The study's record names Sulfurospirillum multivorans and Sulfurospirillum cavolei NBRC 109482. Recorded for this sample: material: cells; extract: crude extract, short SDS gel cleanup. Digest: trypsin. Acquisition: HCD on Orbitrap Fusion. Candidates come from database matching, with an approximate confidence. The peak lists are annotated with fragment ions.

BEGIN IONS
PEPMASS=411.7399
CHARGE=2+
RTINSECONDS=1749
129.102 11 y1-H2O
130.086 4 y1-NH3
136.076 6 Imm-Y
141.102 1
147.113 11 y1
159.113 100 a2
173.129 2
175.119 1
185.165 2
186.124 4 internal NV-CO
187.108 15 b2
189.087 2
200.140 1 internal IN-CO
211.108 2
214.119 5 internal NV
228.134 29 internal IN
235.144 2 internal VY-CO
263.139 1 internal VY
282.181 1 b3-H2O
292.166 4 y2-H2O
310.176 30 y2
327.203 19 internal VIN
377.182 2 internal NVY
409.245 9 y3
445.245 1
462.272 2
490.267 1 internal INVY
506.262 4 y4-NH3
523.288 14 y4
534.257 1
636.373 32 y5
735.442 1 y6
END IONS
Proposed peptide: SVINVYK (almost certain, 99%)
Calculated monoisotopic mass: 821.4647 Da; Share of listed intensity explained: 95%; Backbone bonds with an ion: 6 of 6; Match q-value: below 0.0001; Protein match: NADH-quinone oxidoreductase subunit C (nuoC, A0AA86AJM8); Precursor neutral mass: 821.465 Da; Stretches of unproven order: none